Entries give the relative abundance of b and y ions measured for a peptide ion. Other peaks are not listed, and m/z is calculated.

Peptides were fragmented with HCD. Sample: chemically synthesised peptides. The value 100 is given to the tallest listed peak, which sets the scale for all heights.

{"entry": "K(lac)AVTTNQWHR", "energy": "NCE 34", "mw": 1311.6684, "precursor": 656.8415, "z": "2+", "data": [[175.119, 23, "y1"], [272.160, 55, "b2"], [312.178, 16, "y2"], [370.683, 1, "y5 2+"], [371.229, 47, "b3"], [421.207, 3, "y6 2+"], [471.731, 7, "y7 2+"], [472.277, 4, "b4"], [498.257, 11, "y3"], [521.265, 9, "y8 2+"], [556.783, 4, "y9 2+"], [626.316, 8, "y4"], [740.359, 20, "y5"], [841.406, 36, "y6"], [942.454, 100, "y7"], [1041.522, 91, "y8"], [1112.560, 39, "y9"], [1138.564, 1, "b9"]]}

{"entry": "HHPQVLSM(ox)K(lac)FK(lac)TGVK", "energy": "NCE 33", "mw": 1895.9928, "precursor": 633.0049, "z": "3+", "data": [[138.066, 1, "b2 2+"], [147.113, 36, "y1"], [246.181, 5, "y2"], [250.622, 31, "b4 2+"], [275.125, 100, "b2"], [300.156, 31, "b5 2+"], [303.203, 17, "y3"], [356.698, 5, "b6 2+"], [376.221, 4, "y6 2+"], [400.214, 5, "b7 2+"], [404.250, 36, "y4"], [476.279, 6, "y7 2+"], [500.236, 38, "b4"], [549.797, 5, "y8 2+"], [573.790, 3, "b9 2+"], [593.313, 6, "y9 2+"], [599.305, 61, "b5"], [604.366, 45, "y5"], [647.324, 2, "b10 2+"], [712.389, 24, "b6"], [751.435, 68, "y6"], [797.906, 3, "b12 2+"], [799.421, 7, "b7"], [826.417, 2, "b13 2+"], [946.456, 7, "b8"], [951.551, 52, "y7"], [1098.586, 11, "y8"], [1146.572, 3, "b9"], [1185.618, 23, "y9"], [1293.641, 2, "b10"], [1298.702, 4, "y10"], [1397.771, 2, "y11"]]}

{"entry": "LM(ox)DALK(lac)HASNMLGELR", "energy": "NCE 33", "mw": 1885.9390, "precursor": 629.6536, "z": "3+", "data": [[175.119, 100, "y1"], [261.127, 15, "b2"], [288.203, 27, "y2"], [376.154, 11, "b3"], [474.267, 25, "y4"], [564.285, 18, "y10 2+"], [587.351, 20, "y5"], [718.392, 11, "y6"], [813.917, 36, "y14 2+"], [887.435, 16, "y15 2+"], [919.467, 51, "y8"], [990.504, 63, "y9"], [1127.563, 34, "y10"], [1169.562, 11, "b10"]]}

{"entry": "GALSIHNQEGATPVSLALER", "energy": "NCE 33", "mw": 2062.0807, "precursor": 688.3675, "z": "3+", "data": [[129.066, 2, "b2"], [175.119, 19, "y1"], [242.150, 4, "b3"], [301.187, 1, "y5 2+"], [304.162, 3, "y2"], [329.182, 4, "b4"], [417.246, 5, "y3"], [442.764, 17, "y8 2+"], [488.283, 15, "y4"], [493.287, 3, "y9 2+"], [504.249, 2, "b10 2+"], [579.325, 5, "b6"], [590.291, 2, "b12 2+"], [601.367, 11, "y5"], [688.399, 37, "y6"], [693.368, 6, "b7"], [787.467, 20, "y7"], [811.418, 1, "y15 2+"], [821.426, 5, "b8"], [884.520, 100, "y8"], [911.476, 1, "y17 2+"], [950.469, 10, "b9"], [985.568, 8, "y9"], [1007.490, 9, "b10"], [1056.605, 3, "y10"], [1078.528, 17, "b11"], [1113.626, 5, "y11"], [1179.575, 10, "b12"], [1242.669, 1, "y12"]]}

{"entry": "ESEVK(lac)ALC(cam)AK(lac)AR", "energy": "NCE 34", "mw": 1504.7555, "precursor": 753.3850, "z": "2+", "data": [[175.119, 100, "y1"], [217.082, 26, "b2"], [246.156, 19, "y2"], [346.124, 65, "b3"], [445.193, 15, "b4"], [446.272, 28, "y3"], [517.309, 45, "y4"], [645.309, 11, "b5"], [716.346, 16, "b6"]]}

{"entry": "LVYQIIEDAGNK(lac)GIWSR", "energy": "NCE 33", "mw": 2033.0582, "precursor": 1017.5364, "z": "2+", "data": [[175.119, 20, "y1"], [213.160, 33, "b2"], [262.151, 15, "y2"], [376.223, 17, "b3"], [448.230, 31, "y3"], [504.282, 31, "b4"], [617.366, 17, "b5"], [618.336, 22, "y5"], [818.452, 10, "y6"], [932.495, 12, "y7"], [989.516, 43, "y8"], [1060.553, 73, "y9"], [1175.580, 57, "y10"], [1216.621, 12, "b11"], [1304.623, 80, "y11"], [1417.707, 100, "y12"], [1530.791, 35, "y13"]]}

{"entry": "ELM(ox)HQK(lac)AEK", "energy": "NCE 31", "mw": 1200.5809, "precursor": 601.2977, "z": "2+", "data": [[147.113, 100, "y1"], [243.134, 24, "b2"], [276.155, 42, "y2"], [347.193, 22, "y3"], [390.169, 12, "b3"], [406.717, 70, "y6 2+"], [480.234, 38, "y7 2+"], [527.228, 6, "b4"], [536.776, 9, "y8 2+"], [547.309, 49, "y4"], [655.287, 4, "b5"], [675.367, 17, "y5"], [812.426, 100, "y6"], [855.403, 11, "b6"], [926.440, 12, "b7"], [959.461, 12, "y7"], [1055.483, 24, "b8"]]}

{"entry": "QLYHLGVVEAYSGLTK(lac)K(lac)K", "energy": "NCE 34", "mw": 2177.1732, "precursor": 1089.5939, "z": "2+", "data": [[147.113, 28, "y1"], [242.150, 45, "b2"], [347.229, 100, "y2"], [405.213, 43, "b3"], [542.272, 23, "b4"], [547.345, 40, "y3"], [648.393, 46, "y4"], [655.356, 20, "b5"], [712.378, 23, "b6"], [811.446, 20, "b7"], [818.498, 25, "y6"], [905.530, 32, "y7"], [1110.594, 12, "b10"], [1139.631, 15, "y9"], [1268.673, 11, "y10"], [1367.742, 16, "y11"], [1523.832, 31, "y13"], [1636.916, 14, "y14"]]}

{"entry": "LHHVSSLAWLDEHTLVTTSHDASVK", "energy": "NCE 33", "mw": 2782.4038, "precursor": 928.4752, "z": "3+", "data": [[147.113, 15, "y1"], [246.181, 4, "y2"], [251.150, 100, "b2"], [333.213, 9, "y3"], [388.209, 64, "b3"], [404.250, 16, "y4"], [487.278, 14, "b4"], [519.277, 12, "y5"], [574.310, 5, "b5"], [656.336, 9, "y6"], [743.368, 12, "y7"], [813.905, 5, "b14 2+"], [844.416, 12, "y8"], [945.464, 41, "y9"], [970.505, 7, "b17 2+"], [1044.532, 27, "y10"], [1149.074, 14, "y21 2+"], [1157.616, 29, "y11"], [1258.664, 31, "y12"], [1259.653, 32, "b11"], [1267.138, 15, "y23 2+"], [1525.755, 9, "b13"], [1639.792, 12, "y15"]]}